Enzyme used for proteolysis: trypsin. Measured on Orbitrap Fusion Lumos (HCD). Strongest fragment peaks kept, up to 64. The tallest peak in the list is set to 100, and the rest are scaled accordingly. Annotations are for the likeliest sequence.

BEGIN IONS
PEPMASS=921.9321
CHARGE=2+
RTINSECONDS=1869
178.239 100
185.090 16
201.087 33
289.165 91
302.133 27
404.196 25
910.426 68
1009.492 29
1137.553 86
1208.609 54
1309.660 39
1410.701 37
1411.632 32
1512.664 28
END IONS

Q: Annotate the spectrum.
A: 289.17 [y3], 404.20 [y4], 910.43 [y8], 1009.49 [y9], 1137.55 [y11], 1208.61 [y12], 1309.66 [y13], 1410.70 [y14], 201.09 [b2]

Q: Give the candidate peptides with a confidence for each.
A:
1. AEMTTTAGAVYLTEN(+0.98)GGR (prob. 98%)